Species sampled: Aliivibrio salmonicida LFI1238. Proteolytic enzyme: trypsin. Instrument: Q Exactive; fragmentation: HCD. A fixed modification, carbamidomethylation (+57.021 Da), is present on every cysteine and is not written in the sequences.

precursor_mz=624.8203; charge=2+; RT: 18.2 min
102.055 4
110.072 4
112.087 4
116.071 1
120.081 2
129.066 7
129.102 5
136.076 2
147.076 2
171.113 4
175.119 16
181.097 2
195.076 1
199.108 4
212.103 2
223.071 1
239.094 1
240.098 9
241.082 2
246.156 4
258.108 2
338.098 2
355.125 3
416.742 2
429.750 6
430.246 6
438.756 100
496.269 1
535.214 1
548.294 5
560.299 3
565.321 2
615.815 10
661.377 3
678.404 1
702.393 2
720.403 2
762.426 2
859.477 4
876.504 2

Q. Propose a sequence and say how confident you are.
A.
1) EQDPTISFRR	99%

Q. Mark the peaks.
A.
102.06	a1
112.09	imm R-NH3
120.08	imm F
171.11	PT-CO internal
175.12	y1
181.10	PT-H2O internal
199.11	PT internal
240.10	b2-H2O
241.08	b2-NH3
258.11	b2
355.13	b3-H2O
429.75	y7-H2O^2+
430.25	y7-NH3^2+
438.76	y7^2+
496.27	y8^2+
548.29	y4-NH3
560.30	y9^2+
565.32	y4
615.82	p-H2O^2+
661.38	y5-NH3
678.40	y5
702.39	PTISFR internal
762.43	y6-NH3
859.48	y7-NH3
876.50	y7

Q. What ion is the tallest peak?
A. It is y7^2+ at m/z 438.756: the last 7 residues (PTISFRR), charge 2+.

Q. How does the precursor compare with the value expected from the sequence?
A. Calculation gives m/z 624.8202, hence an error of +0.2 ppm.

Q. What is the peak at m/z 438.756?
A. m/z 438.756 corresponds to y7^2+, i.e. the last 7 residues (PTISFRR), charge 2+.

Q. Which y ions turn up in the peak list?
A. y1, y4, y5, y7, y8 and y9.